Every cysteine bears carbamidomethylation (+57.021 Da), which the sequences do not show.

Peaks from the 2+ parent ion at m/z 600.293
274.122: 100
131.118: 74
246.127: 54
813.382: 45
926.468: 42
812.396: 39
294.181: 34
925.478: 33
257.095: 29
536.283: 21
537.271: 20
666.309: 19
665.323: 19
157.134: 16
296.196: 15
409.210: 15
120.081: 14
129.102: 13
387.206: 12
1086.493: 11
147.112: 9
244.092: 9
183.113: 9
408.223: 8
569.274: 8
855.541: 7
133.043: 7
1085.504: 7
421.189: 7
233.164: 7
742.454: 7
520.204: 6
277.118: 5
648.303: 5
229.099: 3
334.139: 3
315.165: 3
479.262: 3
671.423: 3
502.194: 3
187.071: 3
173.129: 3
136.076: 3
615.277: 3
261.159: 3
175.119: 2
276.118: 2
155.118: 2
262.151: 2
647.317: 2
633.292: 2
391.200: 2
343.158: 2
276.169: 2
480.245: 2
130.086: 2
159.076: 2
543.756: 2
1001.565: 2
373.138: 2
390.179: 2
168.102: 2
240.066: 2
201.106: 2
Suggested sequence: LCLFEGAN(+0.98)FK, more likely than not
Fragment matches: Imm-F = 120.08; y1-H2O = 129.10; y1-NH3 = 130.09; Imm-C(cam) = 133.04; y1 = 147.11; internal-EG-CO = 159.08; internal-EG = 187.07; internal-LF-CO = 233.16; internal-GAN(+0.98) = 244.09; a2 = 246.13; internal-LF = 261.16; b2 = 274.12; y2-H2O = 276.17; internal-FE = 277.12; y2 = 294.18; internal-FEG = 334.14; internal-EGAN(+0.98) = 373.14; b3 = 387.21; y3-H2O = 391.20; y3 = 409.21; internal-CLF = 421.19; y4 = 480.25; y5 = 537.27; y9 2+ = 543.76; y6-H2O = 648.30; y6 = 666.31; y7 = 813.38; y8 = 926.47; y9 = 1086.49

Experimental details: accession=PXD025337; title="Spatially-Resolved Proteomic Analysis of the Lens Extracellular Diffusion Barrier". Source species: Bos taurus. Laser capture microdissection of three cortical regions; soluble and insoluble fractions prepared; reduction, alkylation, Lys-C/trypsin digestion; LC-MS/MS on Q Exactive Plus. Protease for the digest: trypsin. Acquisition: HCD on Q Exactive Plus.